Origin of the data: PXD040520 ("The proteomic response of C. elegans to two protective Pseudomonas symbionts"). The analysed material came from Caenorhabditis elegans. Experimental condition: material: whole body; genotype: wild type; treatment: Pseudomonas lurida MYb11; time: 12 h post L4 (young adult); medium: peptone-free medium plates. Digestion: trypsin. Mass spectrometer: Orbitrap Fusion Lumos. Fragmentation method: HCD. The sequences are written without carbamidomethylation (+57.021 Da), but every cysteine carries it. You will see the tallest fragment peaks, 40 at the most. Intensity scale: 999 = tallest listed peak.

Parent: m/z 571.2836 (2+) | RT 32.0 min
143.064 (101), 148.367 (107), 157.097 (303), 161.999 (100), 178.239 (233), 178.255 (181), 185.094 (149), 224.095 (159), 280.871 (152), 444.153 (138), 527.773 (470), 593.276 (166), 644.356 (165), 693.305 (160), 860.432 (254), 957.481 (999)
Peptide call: SPPSEAVNANR
Confidence: fairly high
Monoisotopic mass: 1140.5523 Da; Error: +0.3 ppm; Cleavages seen: 4 of 10; Organism: Caenorhabditis elegans; Precursor neutral mass: 1140.553 Da
Ions assigned: 157.097 a2, 185.094 b2, 527.773 y10²⁺, 644.356 y6, 860.432 y8, 957.481 y9